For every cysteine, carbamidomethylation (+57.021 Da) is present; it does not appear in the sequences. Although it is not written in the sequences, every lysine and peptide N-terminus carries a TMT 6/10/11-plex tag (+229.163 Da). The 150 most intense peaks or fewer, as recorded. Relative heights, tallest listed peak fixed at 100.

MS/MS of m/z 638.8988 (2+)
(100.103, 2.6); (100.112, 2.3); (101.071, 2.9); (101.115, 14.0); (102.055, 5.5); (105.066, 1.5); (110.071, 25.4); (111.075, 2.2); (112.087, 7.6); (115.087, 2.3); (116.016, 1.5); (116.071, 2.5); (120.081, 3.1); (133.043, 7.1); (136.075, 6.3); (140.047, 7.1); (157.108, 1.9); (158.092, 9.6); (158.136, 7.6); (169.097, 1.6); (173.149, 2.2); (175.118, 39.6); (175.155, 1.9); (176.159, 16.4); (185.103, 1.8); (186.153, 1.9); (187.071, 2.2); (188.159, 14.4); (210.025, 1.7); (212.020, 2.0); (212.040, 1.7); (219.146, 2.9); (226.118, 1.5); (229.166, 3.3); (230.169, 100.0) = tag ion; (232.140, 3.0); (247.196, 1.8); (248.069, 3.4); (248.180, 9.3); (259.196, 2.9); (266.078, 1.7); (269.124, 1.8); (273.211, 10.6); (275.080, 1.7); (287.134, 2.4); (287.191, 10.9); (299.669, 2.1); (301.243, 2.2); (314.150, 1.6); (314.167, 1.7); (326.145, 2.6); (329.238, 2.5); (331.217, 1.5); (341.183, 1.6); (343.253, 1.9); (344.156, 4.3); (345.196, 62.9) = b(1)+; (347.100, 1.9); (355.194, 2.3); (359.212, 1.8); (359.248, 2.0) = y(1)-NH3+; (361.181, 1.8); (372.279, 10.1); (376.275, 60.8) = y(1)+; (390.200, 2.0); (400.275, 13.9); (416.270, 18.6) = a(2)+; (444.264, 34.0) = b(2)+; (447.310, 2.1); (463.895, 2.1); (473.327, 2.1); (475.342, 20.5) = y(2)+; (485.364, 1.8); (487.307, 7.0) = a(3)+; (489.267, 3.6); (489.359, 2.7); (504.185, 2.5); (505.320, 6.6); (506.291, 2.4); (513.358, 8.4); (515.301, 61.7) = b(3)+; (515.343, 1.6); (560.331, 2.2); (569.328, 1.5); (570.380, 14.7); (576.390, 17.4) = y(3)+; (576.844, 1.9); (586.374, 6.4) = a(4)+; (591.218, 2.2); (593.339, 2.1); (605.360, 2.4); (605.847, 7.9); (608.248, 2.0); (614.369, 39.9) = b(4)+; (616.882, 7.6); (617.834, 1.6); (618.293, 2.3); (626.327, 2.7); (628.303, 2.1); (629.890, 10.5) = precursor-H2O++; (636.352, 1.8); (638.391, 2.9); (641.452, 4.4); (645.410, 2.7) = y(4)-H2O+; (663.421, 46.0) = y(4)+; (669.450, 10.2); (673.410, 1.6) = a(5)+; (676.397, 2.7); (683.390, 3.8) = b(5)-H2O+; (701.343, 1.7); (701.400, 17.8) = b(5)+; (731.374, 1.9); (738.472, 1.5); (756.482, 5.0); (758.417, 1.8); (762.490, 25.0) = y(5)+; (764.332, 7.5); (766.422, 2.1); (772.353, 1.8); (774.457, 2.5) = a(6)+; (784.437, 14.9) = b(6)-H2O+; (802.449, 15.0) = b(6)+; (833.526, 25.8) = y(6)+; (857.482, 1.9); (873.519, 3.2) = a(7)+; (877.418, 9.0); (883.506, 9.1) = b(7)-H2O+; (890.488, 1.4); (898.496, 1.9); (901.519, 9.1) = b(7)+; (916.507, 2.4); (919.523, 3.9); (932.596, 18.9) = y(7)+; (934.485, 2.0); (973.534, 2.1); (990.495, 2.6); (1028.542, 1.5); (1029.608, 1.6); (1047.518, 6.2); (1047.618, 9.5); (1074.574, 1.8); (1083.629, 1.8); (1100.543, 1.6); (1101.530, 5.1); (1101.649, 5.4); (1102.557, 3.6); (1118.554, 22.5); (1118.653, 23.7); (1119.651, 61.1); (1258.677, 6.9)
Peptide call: DVAVSTVK [0.99]
Chemical formula: C51[13C]8H103N11[15N]2O17; Error: +2.1 ppm; Protein's organism: Nematostella vectensis; Neutral mass: 1275.783 Da; Residues whose order the peaks leave open: none

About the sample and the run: The sample derives from Nematostella vectensis. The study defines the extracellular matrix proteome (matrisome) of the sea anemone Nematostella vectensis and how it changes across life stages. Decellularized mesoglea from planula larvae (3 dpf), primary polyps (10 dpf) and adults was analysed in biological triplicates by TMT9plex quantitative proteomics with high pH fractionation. Proteolysis was carried out with trypsin. Acquisition was done on Q Exactive.